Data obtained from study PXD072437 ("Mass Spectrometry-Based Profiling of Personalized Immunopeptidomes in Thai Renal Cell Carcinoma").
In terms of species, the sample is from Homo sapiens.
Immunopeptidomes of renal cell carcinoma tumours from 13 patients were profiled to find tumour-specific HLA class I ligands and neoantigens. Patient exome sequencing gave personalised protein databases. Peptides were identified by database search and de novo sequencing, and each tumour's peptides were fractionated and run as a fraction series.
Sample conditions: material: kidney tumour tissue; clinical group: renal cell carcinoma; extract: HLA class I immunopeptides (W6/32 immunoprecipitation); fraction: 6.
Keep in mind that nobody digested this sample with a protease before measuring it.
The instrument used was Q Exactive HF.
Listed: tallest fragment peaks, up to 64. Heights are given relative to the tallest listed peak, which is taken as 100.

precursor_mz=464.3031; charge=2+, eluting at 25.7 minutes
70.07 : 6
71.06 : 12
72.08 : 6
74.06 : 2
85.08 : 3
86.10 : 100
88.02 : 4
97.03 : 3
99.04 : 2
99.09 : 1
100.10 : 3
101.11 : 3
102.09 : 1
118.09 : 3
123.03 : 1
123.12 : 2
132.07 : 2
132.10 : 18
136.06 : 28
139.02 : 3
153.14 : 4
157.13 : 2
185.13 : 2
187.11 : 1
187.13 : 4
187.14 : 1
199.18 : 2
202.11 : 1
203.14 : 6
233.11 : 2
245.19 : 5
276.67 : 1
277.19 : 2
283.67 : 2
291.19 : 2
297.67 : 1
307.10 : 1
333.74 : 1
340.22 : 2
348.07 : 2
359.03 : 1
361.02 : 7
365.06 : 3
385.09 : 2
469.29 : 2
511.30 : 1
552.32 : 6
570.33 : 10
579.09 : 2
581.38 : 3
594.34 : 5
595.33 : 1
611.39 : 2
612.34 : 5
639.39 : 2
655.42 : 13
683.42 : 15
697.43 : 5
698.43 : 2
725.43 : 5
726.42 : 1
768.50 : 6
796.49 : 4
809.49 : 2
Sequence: ALGARTLLL, fair, 70%; ATRQLILL, speculative, 15%; IATRQLIL, speculative, 5%
Different peptides fit this precursor.
Precursor neutral mass: 926.592 Da
Interpreted peaks, assuming the first: 74.06 immonium T, 86.10 immonium L/I, 132.10 y1, 157.13 a2, 185.13 b2, 245.19 y2, 276.67 b6-H2O++, 469.29 b5, 552.32 b6-H2O, 570.33 b6, 655.42 a7, 683.42 b7